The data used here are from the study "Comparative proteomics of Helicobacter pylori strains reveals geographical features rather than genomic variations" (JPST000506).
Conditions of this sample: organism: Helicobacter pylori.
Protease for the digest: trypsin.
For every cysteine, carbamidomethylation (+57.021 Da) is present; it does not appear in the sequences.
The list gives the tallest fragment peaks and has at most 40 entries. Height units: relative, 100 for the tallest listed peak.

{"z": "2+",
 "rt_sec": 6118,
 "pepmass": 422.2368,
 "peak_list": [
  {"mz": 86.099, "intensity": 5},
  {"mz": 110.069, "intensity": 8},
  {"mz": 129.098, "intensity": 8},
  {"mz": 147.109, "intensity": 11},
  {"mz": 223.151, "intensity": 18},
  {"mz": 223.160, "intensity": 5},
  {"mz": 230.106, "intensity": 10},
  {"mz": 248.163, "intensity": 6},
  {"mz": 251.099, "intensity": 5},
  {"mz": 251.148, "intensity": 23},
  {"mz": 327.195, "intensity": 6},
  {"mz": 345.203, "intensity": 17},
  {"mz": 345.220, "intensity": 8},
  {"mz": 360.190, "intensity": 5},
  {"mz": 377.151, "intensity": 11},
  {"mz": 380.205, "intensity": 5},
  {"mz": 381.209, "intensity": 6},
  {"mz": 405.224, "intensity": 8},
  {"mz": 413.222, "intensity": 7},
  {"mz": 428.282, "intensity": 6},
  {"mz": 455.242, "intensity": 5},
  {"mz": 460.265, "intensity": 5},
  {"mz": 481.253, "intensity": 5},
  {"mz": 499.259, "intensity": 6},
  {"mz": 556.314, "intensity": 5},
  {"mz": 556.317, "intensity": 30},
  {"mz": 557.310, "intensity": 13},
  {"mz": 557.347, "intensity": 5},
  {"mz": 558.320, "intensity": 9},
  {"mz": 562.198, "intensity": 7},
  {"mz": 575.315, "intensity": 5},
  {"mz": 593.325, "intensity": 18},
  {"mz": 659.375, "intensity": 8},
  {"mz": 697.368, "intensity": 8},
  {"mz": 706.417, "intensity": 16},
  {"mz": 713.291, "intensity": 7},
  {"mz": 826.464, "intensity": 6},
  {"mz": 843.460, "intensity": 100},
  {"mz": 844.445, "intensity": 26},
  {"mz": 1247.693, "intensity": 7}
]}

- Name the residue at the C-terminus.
  It is lysine (K).

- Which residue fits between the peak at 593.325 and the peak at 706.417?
  Peak-to-peak difference 113.092; matches leucine or isoleucine (L/I), residue mass 113.084.

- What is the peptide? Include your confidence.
  HLFTPTK, 98%

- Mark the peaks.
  {"251.148": "b2", "593.325": "y5", "345.203": "y6-NH3^2", "706.417": "y6", "345.220": "y3", "110.069": "immonium H", "697.368": "b6", "499.259": "b4", "248.163": "y2", "481.253": "b4-H2O", "380.205": "b3-H2O", "575.315": "y5-H2O", "86.099": "immonium L/I", "223.160": "a2"}